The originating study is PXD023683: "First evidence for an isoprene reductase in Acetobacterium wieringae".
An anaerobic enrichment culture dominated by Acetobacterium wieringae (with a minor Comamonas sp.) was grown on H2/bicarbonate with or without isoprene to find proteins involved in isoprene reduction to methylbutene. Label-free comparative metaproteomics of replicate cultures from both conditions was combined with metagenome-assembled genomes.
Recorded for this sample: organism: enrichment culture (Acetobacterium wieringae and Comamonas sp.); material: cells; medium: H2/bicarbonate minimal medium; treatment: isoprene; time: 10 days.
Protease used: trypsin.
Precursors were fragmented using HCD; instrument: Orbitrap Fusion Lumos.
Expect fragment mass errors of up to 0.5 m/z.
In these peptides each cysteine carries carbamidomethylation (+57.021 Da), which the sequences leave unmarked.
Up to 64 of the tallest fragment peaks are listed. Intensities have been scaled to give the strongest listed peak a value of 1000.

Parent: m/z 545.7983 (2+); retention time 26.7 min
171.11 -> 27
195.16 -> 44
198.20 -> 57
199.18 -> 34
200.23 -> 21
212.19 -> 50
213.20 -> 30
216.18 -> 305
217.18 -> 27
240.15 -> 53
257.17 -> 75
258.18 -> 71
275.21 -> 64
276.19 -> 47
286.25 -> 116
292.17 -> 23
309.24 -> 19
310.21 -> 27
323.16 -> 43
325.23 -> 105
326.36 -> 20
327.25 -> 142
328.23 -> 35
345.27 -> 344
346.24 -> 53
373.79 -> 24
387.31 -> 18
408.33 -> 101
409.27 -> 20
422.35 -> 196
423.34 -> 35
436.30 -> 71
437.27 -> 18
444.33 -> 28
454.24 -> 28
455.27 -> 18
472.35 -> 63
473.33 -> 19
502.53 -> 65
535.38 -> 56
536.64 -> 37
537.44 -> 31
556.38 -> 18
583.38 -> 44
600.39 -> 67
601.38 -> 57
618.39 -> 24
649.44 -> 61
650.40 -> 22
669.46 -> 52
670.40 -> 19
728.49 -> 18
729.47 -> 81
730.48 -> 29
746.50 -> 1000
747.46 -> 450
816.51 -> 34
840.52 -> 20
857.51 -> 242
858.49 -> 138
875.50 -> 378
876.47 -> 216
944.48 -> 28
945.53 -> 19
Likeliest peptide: SKEPNIFQK - 99%
PTMs: none; Mass error: +0.2 ppm; Matched intensity: 71%; Bond coverage: 7 of 8; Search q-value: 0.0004; Neutral mass: 1089.582 Da
Fragment ions:
  198.20 b_2-H2O
  216.18 b_2
  257.17 y_2-H2O
  275.21 y_2
  325.23 y_5^2
  327.25 b_3-H2O
  345.27 b_3
  373.79 y_6^2
  422.35 y_3
  423.34 y_3 iso1
  535.38 y_4
  556.38 b_5
  649.44 y_5
  650.40 y_5 iso1
  669.46 b_6
  670.40 b_6 iso1
  729.47 y_6-NH3
  730.48 y_6-NH3 iso1
  746.50 y_6
  747.46 y_6 iso1
  816.51 b_7
  857.51 y_7-H2O
  875.50 y_7
  876.47 y_7 iso1
  944.48 b_8
  945.53 b_8 iso1